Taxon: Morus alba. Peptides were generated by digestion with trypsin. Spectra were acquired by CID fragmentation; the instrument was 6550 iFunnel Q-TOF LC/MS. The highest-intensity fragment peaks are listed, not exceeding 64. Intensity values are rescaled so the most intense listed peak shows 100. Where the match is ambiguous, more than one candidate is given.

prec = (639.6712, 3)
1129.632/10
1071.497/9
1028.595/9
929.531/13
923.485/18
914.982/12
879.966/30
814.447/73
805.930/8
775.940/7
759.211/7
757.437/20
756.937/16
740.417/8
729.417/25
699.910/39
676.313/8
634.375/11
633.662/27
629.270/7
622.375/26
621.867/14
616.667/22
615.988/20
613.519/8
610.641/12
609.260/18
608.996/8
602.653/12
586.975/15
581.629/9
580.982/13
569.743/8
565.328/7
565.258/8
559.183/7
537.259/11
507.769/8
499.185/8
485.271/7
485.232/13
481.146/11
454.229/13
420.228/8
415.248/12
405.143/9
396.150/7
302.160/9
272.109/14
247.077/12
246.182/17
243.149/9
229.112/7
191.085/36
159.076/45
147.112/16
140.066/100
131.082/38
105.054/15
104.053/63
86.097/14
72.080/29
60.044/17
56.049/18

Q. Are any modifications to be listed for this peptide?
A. None.

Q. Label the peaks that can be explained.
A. 147.112 (y1) | 246.182 (y2) | 729.417 (y6) | 929.531 (y8) | 1028.595 (y9) | 1129.632 (y10) | 565.328 (y10 2+) | 621.867 (y11 2+) | 699.910 (y13 2+) | 756.937 (y14 2+) | 814.447 (y15 2+) | 879.966 (y16 2+) | 923.485 (y17 2+) | 615.988 (y17 3+) | 159.076 (b2) | 405.143 (b4) | 805.930 (y15-NH3 2+) | 914.982 (y17-NH3 2+) | 272.109 (b3-H2O) | 559.183 (b6-NH3) | 1071.497 (b11-H2O) | 131.082 (a2) | 633.662 (precursor-H2O 3+) | 60.044 (Imm-S) | 72.080 (Imm-V) | 86.097 (Imm-L/I) | 104.053 (Imm-M) | 757.437 (y14 2+ M+1)

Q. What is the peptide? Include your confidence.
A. ASMDNGVLTVTVPKEEVK (prob. 99%)